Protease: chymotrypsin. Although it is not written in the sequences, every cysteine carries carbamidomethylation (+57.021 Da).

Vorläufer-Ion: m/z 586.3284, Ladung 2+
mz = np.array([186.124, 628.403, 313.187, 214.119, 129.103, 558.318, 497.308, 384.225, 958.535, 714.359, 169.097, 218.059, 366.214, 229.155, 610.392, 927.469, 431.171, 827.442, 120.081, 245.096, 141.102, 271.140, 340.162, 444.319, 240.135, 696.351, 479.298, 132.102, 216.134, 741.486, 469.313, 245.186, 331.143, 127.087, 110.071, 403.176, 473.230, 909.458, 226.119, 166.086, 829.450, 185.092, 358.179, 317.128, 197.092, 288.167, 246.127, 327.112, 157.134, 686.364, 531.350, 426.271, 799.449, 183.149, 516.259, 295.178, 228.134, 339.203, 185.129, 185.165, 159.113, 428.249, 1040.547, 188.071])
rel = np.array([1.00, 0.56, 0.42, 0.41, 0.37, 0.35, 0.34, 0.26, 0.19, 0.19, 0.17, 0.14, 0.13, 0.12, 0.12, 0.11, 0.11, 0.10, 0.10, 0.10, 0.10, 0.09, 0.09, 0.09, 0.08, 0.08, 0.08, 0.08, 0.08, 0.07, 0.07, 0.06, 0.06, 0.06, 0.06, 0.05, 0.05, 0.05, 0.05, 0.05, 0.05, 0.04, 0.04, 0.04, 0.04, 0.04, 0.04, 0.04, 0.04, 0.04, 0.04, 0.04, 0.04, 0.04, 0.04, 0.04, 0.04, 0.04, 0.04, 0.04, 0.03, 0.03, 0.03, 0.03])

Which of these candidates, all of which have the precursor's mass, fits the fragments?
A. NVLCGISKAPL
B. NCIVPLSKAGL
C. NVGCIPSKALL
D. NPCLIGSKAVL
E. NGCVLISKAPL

(C)
Matched b and y ions stand at 6 for A, 2 for B, 12 for C, 2 for D and 6 for E.

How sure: 0.99
Fragment annotation: [(132.102, "y1 +L"), (245.186, "y2 +L"), (444.319, "y4 +KA"), (531.350, "y5 +S"), (628.403, "y6 +P"), (741.486, "y7 +I"), (958.535, "y9 +GC"), (214.119, "b2 +NV"), (271.140, "b3 +G"), (431.171, "b4 +C"), (927.469, "b9"), (1040.547, "b10 +L"), (610.392, "y6-H2O"), (197.092, "b2-NH3"), (909.458, "b9-H2O"), (186.124, "a2"), (403.176, "a4"), (157.134, "int AL-CO"), (185.092, "int PS"), (185.129, "int AL"), (216.134, "int SK"), (218.059, "int GC"), (295.178, "int PSK-H2O"), (313.187, "int PSK"), (317.128, "int VGC"), (331.143, "int GCI"), (384.225, "int PSKA"), (426.271, "int IPSK"), (497.308, "int PSKAL")]